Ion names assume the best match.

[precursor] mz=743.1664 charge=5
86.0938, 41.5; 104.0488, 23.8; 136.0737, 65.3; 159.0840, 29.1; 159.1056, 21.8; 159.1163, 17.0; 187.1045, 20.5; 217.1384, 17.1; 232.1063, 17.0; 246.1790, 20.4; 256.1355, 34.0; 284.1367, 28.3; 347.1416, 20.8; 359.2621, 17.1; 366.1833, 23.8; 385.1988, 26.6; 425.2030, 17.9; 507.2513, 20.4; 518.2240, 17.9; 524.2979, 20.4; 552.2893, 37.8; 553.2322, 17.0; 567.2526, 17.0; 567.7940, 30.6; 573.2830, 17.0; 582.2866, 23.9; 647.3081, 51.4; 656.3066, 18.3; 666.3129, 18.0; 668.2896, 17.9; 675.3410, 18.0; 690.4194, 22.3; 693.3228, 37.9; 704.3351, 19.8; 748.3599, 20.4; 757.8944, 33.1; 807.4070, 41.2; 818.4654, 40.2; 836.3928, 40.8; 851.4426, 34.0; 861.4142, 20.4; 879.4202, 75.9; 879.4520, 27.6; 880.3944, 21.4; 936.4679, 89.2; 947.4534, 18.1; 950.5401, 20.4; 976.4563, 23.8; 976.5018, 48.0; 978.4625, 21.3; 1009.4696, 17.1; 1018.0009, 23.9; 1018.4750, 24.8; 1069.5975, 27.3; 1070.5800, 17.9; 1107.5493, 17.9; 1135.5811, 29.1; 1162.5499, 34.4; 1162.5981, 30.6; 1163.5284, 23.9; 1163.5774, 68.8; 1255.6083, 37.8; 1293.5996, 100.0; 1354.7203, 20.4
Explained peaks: 246.1790 y2 +VK, 359.2621 y3 +L, 818.4654 y7, 1354.7203 y11, 807.4070 y13^2 +VC(cam), 936.4679 y16^2 +NGS, 1018.0009 y17^2 +Y, 187.1045 b2 +SV, 879.4202 b8, 976.4563 b9 +P, 1162.5499 b10 +W, 1293.5996 b11 +M, 647.3081 b11^2, 1009.4696 y17-NH3^2, 861.4142 b8-H2O, 425.2030 int(PTEP), 86.0938 immonium L/I, 136.0737 immonium Y
What it could be:
* SVDLHPTEPWMLASLYNGSVC(cam)VWNHETQTLVK (90%)
Modified residues: carbamidomethylation on C21; Elemental formula: C166H251N43O50S2; Calculated mass: 3710.7861 Da; Intensity explained: 38%; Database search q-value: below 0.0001; Protein match: Coatomer subunit beta' (COPB2, P35606); Protein positions: 20-51; Protein's organism: Homo sapiens; Observed mass: 3710.796 Da; Order not fixed by the main ion series: S1-V2, D3-E8, L12-L15, N17-S19, V20-C21, V22-H25, E26-T29, V31-K32

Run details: The biological material was derived from Homo sapiens. Sample conditions: material: induced pluripotent stem cells; strain: 32R1-P32. Digestion was done with trypsin. Measurements were performed with TripleTOF 5600 as the instrument.